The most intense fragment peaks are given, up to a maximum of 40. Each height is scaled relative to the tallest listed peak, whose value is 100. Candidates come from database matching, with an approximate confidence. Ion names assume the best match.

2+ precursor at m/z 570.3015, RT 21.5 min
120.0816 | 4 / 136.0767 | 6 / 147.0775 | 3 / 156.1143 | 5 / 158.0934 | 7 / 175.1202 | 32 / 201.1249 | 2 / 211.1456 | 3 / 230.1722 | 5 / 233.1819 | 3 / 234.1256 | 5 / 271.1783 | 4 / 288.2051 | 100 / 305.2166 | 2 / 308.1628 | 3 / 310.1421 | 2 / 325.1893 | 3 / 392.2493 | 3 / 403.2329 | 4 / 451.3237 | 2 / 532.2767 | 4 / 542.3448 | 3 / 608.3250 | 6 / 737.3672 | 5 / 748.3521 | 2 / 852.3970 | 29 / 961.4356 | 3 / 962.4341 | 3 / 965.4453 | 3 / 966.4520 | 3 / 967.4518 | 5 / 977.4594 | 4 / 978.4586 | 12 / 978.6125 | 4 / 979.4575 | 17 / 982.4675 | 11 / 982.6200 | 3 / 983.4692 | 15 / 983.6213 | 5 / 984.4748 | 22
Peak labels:
mz,ion
158.0934,y1-NH3
175.1202,y1
271.1783,y2-NH3
288.2051,y2
305.2166,tag ion
392.2493,b1
403.2329,y3
532.2767,y4
608.3250,b3
737.3672,b4
748.3521,y6
852.3970,b5
Top candidate: [TMTpro]-SSEEDLR [85%] or [TMTpro]-SSEEDIR [10%]
Elemental formula: C40[13C]7H79N11[15N]2O19
Monoisotopic mass: 1138.5791 Da
Backbone bonds with an ion: 5 of 6
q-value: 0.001
Residues whose order the peaks leave open: S2-E3

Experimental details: Origin (species): Mus musculus. Sample conditions: run type: fraction series; material: hippocampus; fraction: 7. Enzyme: trypsin. The peptide ions were fragmented by HCD; the mass spectrometer was Orbitrap Exploris 480.